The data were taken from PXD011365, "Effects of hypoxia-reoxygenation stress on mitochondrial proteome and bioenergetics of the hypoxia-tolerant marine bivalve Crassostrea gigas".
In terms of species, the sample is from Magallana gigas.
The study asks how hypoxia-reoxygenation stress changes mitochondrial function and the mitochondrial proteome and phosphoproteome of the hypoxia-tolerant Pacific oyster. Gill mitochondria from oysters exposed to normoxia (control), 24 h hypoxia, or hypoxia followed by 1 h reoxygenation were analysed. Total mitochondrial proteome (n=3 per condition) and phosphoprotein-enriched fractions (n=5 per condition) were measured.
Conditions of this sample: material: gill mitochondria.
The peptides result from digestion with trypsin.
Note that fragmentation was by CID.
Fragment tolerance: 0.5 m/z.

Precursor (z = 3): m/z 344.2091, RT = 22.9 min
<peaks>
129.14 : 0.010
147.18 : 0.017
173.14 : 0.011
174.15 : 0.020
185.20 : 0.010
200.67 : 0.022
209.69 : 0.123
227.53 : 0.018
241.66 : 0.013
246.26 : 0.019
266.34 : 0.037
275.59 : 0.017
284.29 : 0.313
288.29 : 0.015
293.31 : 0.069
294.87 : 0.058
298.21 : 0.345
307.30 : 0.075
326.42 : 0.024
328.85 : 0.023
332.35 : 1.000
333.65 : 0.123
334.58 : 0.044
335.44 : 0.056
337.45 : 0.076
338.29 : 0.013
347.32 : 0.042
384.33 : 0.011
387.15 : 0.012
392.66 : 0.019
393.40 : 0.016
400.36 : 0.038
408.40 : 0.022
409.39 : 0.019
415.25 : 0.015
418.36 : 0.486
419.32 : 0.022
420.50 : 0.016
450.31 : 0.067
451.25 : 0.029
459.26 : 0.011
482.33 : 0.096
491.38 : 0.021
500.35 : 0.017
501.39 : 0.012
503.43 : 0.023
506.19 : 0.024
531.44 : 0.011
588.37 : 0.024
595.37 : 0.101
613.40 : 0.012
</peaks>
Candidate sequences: {"EKELIATVK": "99%"}
Elemental formula: C46H83N11O15; Theoretical neutral mass: 1029.6070 Da; Precursor error: -1.5 ppm; Bonds covered: 3 of 8; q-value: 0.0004
Explained peaks:
ion	m/z
y3	347.32
y3++	174.15
y4	418.36
y4++	209.69
y5++	266.34
b5++	307.30
b4-H2O	482.33
b5-H2O	595.37
b5-H2O++	298.21
b6-H2O++	333.65
y4 isotope	419.32